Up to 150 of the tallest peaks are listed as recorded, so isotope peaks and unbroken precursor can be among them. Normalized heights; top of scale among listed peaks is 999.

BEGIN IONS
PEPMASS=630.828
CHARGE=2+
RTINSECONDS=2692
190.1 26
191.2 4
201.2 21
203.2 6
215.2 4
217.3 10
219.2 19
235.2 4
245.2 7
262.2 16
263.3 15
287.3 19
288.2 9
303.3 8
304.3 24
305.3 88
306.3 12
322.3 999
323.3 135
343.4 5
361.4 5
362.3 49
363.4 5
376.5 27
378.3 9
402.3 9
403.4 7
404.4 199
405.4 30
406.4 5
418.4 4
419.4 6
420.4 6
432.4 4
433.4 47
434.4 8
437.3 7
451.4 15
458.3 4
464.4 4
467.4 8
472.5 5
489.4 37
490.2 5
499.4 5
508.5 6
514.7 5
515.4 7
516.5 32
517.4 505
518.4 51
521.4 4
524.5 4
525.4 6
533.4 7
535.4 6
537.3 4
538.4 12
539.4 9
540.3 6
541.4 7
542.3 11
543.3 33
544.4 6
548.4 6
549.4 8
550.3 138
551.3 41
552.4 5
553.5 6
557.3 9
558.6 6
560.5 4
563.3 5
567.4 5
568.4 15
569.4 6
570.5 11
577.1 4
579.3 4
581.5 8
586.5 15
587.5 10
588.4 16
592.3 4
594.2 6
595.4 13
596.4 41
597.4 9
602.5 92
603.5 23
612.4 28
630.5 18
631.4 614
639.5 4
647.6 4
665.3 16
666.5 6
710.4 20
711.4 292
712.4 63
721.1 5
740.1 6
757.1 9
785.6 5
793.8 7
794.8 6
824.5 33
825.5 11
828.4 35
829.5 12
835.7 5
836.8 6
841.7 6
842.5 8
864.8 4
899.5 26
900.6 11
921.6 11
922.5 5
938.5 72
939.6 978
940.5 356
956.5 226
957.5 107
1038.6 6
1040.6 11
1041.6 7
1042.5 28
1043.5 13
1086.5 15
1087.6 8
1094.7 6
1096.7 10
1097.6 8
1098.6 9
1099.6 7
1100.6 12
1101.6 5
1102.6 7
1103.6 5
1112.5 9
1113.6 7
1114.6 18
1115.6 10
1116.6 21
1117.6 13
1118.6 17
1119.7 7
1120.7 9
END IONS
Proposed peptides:
- [iTRAQ8plex]-GAYDLDFR: high
Theoretical neutral mass: 1259.6453 Da
Matched intensity: 51%
Marked peaks:
322.3 → y2
939.6 → b6
940.5 → b6 13C
711.4 → b4
550.3 → y4
305.3 → y2-NH3
712.4 → b4 13C
362.3 → b1
433.4 → b2
596.4 → b3
551.3 → y4 13C
828.4 → y6
824.5 → b5
899.5 → y7
304.3 → y2-H2O
829.5 → y6 13C
825.5 → b5 13C
900.6 → y7 13C
597.4 → b3 13C
434.4 → b2 13C
363.4 → b1 13C

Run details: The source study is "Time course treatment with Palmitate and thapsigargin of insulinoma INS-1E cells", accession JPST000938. Organism(s): Rattus rattus. Sample details: material: INS-1E insulinoma cells; strain: INS-1E. Cleaved with trypsin. Run on LTQ Orbitrap Velos, fragmented with CID. Low-resolution MS/MS; allow 0.5 m/z on fragment masses.